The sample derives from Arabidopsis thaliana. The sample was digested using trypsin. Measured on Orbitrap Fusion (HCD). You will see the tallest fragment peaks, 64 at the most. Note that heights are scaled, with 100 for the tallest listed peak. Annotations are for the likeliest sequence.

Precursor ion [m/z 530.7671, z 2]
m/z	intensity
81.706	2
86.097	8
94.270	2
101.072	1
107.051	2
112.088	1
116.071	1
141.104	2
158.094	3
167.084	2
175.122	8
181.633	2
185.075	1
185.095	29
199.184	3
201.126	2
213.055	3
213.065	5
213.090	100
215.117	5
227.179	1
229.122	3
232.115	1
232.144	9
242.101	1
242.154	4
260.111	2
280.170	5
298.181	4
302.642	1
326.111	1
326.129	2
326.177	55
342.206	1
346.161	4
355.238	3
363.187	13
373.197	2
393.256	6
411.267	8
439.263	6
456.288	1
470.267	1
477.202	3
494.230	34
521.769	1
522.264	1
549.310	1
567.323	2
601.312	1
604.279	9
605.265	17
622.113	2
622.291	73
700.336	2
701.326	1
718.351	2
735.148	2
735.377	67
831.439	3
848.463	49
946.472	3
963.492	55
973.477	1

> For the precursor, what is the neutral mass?
It is 1059.520 Da, since (m/z − 1.00728) × 2 gives that value.

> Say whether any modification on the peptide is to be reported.
No reportable modification.

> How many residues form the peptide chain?
9 residues in total.

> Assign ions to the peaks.
175.12 -> y1 +R, 232.14 -> y2 +G, 363.19 -> y3 +M, 494.23 -> y4 +M, 622.29 -> y5 +Q, 735.38 -> y6 +L, 848.46 -> y7 +L, 963.49 -> y8 +D, 213.09 -> b2 +PD, 326.18 -> b3 +L, 439.26 -> b4 +L, 567.32 -> b5 +Q, 158.09 -> y1-NH3, 215.12 -> y2-NH3, 346.16 -> y3-NH3, 477.20 -> y4-NH3, 605.27 -> y5-NH3, 718.35 -> y6-NH3, 831.44 -> y7-NH3, 946.47 -> y8-NH3, 549.31 -> b5-H2O, 185.10 -> a2, 298.18 -> a3, 411.27 -> a4, 521.77 -> p-H2O++, 522.26 -> p-NH3++, 199.18 -> internal-LL-CO, 201.13 -> internal-DL-CO, 227.18 -> internal-LL, 229.12 -> internal-DL, 232.12 -> internal-QM-CO, 242.15 -> internal-LQ, 260.11 -> internal-QM, 342.21 -> internal-DLL, 355.24 -> internal-LLQ, 373.20 -> internal-LQM, 470.27 -> internal-DLLQ, 86.10 -> imm(L/I), 101.07 -> imm(Q), 112.09 -> imm(R-NH3)

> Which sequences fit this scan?
PDLLQMMGR
Probability: 0.99
Could also be: none in contention

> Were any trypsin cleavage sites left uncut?
No missed sites.